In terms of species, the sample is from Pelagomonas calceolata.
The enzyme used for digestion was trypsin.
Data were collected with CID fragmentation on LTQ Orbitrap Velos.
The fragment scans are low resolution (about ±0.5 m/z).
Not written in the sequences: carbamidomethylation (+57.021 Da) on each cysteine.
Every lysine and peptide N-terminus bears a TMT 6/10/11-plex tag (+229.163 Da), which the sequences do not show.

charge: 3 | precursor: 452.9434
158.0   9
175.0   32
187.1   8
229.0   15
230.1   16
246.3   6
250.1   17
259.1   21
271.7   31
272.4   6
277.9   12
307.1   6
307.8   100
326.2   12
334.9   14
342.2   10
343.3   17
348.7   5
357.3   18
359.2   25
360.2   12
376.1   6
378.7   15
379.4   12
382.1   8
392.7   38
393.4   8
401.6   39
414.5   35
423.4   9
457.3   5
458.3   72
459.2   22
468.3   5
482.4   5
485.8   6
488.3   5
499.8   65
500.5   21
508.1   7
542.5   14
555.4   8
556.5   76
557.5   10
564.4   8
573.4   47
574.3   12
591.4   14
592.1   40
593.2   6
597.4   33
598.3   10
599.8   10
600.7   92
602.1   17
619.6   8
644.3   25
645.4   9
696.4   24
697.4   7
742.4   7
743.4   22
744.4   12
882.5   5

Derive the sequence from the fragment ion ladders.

The neutral mass is 1355.808 Da for the 3+ precursor at m/z 452.9434.

y series from the C-terminal end, starting value H2O + H+ (19.018):
y1 175.0: +156.0 = R
y2 246.3: +71.3 = A
y3 359.2: +112.9 = L/I
y4 458.3: +99.1 = V
y5 573.4: +115.1 = D
y6 644.3: +70.9 = A
y7 743.4: +99.1 = V
Gap between the last y ion and the whole peptide (MH+): 613.4 = a gap that this step does not resolve

The steps fix (613.4 Da)VADVLAR, where a mass stands for residues that they leave open. I and L are not distinguished.

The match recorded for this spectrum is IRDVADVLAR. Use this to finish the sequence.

613.4 = (tmt)-IRD (calculated 613.375)
Peptide mass: 1355.809 Da (calculated).

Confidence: near certain
Peak identities:
m/z 175.0: y1+
m/z 246.3: y2+
m/z 250.1: b2++
m/z 307.8: b3++
m/z 342.2: y3-NH3+
m/z 343.3: b1+
m/z 357.3: b4++
m/z 359.2: y3+
m/z 392.7: b5++
m/z 458.3: y4+
m/z 459.2: y4+ isotope
m/z 482.4: b2-NH3+
m/z 499.8: b7++
m/z 508.1: y9++
m/z 555.4: y5-H2O+
m/z 556.5: b8++
m/z 573.4: y5+
m/z 574.3: y5+ isotope
m/z 592.1: b9++
m/z 597.4: b3-NH3+
m/z 598.3: b3-NH3+ isotope
m/z 644.3: y6+
m/z 645.4: y6+ isotope
m/z 696.4: b4-NH3+
m/z 697.4: b4-NH3+ isotope
m/z 743.4: y7+
m/z 744.4: y7+ isotope
m/z 882.5: b6-NH3+